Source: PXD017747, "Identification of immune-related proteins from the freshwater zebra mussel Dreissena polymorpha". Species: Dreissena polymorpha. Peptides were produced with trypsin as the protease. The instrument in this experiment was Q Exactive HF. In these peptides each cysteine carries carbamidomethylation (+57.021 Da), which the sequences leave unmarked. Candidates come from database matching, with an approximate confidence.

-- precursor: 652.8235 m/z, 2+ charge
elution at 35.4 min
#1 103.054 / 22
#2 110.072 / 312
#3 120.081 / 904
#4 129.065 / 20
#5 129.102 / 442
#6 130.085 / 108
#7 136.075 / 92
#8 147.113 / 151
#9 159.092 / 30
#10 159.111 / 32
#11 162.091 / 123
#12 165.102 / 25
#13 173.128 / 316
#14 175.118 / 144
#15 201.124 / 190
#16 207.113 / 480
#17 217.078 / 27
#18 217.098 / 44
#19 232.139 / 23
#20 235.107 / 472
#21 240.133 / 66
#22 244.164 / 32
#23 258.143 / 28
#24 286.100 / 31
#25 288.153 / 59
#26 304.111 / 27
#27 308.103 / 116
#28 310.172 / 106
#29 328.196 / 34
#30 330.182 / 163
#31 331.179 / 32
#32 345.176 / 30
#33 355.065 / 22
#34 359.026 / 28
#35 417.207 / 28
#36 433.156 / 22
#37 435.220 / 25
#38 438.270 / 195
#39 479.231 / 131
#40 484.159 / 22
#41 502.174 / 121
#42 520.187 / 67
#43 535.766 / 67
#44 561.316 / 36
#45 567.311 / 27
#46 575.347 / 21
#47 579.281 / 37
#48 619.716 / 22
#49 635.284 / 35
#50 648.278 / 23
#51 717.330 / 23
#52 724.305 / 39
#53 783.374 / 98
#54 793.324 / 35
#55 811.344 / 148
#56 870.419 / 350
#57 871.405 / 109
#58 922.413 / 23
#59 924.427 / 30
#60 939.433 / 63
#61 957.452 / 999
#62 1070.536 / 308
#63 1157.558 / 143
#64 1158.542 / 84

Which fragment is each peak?
y1	147.113
y2	310.172
y3	438.270
y4	567.311
y6	783.374
y7	870.419
y8	957.452
y8²⁺	479.231
y9	1070.536
y9²⁺	535.766
y10	1157.558
y10²⁺	579.281
b2	235.107
b4	435.220
b10	1158.542
y1-H2O	129.102
y1-NH3	130.085
y8-H2O	939.433
b2-H2O	217.098
b3-H2O	330.182
b4-H2O	417.207
a2	207.113
internal-SI-CO	173.128
internal-SI	201.124
internal-EK-H2O	240.133
internal-EK	258.143
internal-SSE-H2O	286.100
internal-SIS	288.153
internal-SSE	304.111
internal-SEK	345.176
internal-SESE	433.156
Imm-F	120.081
Imm-Y	136.075

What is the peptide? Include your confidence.
FSISSESEKYK (firm, 99%)

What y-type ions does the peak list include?
y1, y2, y3, y4, y6, y7, y8, y9 and y10.

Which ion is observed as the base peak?
m/z: 957.452 | Ion: y8 | Description: the last 8 residues (SSESEKYK), charge 1+

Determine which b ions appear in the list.
b2, b4 and b10.

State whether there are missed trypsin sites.
1, on the C-terminal side of K9.